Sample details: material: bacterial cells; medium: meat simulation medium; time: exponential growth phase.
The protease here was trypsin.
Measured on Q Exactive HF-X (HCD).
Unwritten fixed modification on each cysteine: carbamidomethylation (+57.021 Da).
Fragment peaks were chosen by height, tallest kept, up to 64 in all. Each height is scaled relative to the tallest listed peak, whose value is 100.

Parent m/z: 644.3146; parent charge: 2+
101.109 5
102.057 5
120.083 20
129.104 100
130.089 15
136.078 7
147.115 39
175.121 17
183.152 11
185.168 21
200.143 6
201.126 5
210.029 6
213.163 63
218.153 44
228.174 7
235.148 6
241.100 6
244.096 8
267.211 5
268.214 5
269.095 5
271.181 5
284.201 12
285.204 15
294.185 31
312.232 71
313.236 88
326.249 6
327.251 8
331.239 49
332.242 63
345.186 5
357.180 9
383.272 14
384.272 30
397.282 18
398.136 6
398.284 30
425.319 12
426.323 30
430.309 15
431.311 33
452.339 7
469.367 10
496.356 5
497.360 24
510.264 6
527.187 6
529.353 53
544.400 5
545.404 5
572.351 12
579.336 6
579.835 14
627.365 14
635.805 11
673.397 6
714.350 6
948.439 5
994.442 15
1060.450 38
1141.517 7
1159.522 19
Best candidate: KVGCEGFSEFK
P(correct): 0.99
Explained intensity: 26%
Backbone bonds with an ion: 6 of 10
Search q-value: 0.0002
Stretches of unproven order: G3-E5, G6-F7, S8-E9
Peak assignments: 147.115: y1, 294.185: y2, 510.264: y4, 714.350: y6, 1060.450: y9, 1159.522: y10, 228.174: b2, 994.442: b9, 1141.517: b10, 129.104: y1-H2O, 130.089: y1-NH3, 101.109: a1, 635.805: p-NH3++, 102.057: imm. E, 120.083: imm. F